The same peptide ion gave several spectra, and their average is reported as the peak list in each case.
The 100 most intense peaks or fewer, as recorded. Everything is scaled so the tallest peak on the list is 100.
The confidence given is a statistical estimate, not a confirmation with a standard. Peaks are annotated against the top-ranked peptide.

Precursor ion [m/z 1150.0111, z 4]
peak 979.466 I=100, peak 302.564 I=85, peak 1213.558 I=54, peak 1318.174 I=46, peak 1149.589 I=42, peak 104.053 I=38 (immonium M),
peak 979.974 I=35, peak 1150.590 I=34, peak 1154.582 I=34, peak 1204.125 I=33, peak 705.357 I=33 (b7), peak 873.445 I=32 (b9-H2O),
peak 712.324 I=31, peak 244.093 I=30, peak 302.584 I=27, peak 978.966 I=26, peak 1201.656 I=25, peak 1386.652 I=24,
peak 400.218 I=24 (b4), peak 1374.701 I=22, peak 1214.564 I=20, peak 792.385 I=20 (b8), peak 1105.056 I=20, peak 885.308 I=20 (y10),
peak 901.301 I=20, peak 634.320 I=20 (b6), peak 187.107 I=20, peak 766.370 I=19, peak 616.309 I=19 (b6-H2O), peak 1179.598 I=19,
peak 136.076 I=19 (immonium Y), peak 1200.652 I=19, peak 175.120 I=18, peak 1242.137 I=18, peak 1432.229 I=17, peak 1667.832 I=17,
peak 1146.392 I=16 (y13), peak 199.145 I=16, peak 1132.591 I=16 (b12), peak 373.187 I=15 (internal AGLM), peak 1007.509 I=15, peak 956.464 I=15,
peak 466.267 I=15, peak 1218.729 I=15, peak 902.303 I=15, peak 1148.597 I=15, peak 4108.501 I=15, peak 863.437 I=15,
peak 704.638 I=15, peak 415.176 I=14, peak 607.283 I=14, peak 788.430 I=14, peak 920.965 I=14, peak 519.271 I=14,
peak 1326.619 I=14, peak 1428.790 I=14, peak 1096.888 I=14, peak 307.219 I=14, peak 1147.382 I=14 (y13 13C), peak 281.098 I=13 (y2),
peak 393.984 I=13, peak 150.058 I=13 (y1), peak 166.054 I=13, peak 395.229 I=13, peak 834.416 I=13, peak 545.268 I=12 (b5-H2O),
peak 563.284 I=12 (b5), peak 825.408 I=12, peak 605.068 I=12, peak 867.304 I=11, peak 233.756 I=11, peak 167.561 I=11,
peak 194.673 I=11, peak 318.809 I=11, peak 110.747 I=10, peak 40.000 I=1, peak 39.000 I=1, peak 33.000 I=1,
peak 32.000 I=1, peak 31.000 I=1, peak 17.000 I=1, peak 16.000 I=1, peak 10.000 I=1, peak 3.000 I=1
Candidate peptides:
#1 SALQYAASVAGLMITTEC(cam)MVTDLPKN(deam)DAADLGAAGGM(ox)GGMGGMGGMM (outside chance)
#2 SALQYAASVAGLM(ox)ITTEC(cam)MVTDLPKN(deam)DAADLGAAGGMGGMGGMGGMM (outside chance)
#3 SALQYAASVAGLMITTEC(cam)M(ox)VTDLPKN(deam)DAADLGAAGGMGGMGGMGGMM (outside chance)
Localization is not certain.

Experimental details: Species of origin: Escherichia coli. How were the ions fragmented? By HCD.